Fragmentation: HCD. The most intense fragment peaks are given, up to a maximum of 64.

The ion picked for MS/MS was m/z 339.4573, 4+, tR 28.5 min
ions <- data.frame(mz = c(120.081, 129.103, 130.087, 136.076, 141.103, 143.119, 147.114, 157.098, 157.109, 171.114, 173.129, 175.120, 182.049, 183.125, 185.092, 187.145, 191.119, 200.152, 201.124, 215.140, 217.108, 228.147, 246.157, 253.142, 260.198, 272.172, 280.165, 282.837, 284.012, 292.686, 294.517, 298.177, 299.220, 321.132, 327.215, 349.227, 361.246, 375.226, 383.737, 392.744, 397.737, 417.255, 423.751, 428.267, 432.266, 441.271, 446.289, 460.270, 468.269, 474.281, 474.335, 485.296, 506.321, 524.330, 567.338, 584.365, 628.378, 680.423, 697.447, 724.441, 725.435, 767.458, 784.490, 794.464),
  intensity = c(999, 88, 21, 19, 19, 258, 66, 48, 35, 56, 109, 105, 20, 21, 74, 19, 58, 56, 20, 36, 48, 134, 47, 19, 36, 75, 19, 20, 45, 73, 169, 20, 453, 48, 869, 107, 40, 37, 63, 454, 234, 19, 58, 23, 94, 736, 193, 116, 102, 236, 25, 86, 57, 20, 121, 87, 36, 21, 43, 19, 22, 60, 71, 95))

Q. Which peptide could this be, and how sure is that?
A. RAVFPSIVGRPR
Confidence: 99%

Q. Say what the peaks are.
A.
120.081	imm. F
129.103	internal-VG-CO
143.119	internal-AV-CO
157.098	internal-VG
157.109	y1-H2O
171.114	internal-AV
173.129	internal-SI-CO
175.120	y1
185.092	internal-PS
200.152	a2
201.124	internal-SI
228.147	b2
272.172	y2
280.165	internal-PSI-H2O
292.686	y5 2+
294.517	y8 3+
298.177	internal-PSI
299.220	a3
327.215	b3
349.227	y6 2+
383.737	y7-H2O 2+
392.744	y7 2+
432.266	y8-H2O 2+
441.271	y8 2+
446.289	a4
468.269	y4-NH3
474.281	b4
485.296	y4
567.338	y5-NH3
584.365	y5
680.423	y6-NH3
697.447	y6
767.458	y7-NH3
784.490	y7

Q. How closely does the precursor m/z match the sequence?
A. +0.6 ppm, based on a calculated m/z of 339.4571.

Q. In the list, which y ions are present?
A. y1, y2, y4, y5, y6, y7 and y8.

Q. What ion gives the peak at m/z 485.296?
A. The ion y4 accounts for m/z 485.296: the last 4 residues (GRPR), charge 1+.